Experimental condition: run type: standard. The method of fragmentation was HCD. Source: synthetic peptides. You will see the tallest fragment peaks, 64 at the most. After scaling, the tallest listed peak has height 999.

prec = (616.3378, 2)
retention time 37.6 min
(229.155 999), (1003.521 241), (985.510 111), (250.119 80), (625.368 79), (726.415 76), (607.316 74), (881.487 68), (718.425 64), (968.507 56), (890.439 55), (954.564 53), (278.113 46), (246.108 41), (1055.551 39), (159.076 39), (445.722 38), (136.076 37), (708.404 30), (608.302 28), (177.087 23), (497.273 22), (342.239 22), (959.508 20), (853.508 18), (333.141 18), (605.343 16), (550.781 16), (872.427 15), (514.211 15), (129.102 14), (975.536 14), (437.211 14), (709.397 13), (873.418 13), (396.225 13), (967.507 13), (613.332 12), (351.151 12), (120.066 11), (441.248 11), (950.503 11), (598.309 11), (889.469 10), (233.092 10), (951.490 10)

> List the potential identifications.
NYTKTPNALPL
Probability correct: 99%

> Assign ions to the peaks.
229.155 -> y2 | 1003.521 -> b9 | 985.510 -> b9-H2O | 250.119 -> a2 | 890.439 -> b8 | 954.564 -> y9 | 278.113 -> b2 | 445.722 -> b8++ | 136.076 -> immonium Y | 608.302 -> b5 | 342.239 -> y3 | 853.508 -> y8 | 872.427 -> b8-H2O | 437.211 -> b8-NH3++ | 873.418 -> b8-NH3 | 396.225 -> int PNAL | 441.248 -> int KTPN

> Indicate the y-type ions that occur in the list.
y2, y3, y8 and y9.

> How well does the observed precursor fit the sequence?
Error in ppm: +0.2 (calculated m/z 616.3377).